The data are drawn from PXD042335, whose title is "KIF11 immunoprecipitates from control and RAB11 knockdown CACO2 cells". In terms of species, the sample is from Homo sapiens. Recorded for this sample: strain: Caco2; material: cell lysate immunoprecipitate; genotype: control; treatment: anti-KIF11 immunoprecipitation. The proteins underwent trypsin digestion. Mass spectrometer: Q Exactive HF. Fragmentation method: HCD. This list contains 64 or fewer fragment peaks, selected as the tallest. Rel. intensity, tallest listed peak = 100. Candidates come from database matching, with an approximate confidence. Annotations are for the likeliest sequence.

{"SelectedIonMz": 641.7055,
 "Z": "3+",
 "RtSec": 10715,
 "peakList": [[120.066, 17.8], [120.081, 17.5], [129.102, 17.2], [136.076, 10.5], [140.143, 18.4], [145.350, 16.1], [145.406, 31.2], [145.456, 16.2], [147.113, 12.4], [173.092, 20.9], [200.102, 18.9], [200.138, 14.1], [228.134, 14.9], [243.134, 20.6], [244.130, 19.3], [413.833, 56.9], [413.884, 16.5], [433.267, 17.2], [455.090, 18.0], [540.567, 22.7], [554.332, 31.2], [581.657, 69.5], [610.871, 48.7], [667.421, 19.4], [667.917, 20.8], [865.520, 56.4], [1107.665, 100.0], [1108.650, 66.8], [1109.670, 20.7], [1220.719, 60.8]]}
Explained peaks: 120.066: y1, 173.092: y2-H2O, 200.102: AQ internal, 243.134: LE internal, 244.130: y3-H2O, 433.267: b9++, 554.332: b11++, 610.871: b12++, 667.421: b13++, 667.917: b13++ M+1, 865.520: b9, 1107.665: b11, 1220.719: b12
Putative IDs: {"IGLVRPGTALELLEAQAAT": "very likely"}
Chemical formula: C85H147N23O27
Monoisotopic mass: 1922.0837 Da
Intensity explained: 51%
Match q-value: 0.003
Source protein: Desmoplakin (DSP, P15924)
Peptide ends: one end was not made by the enzyme
Stretches of unproven order: I1-A9, L10-E11, E14-A18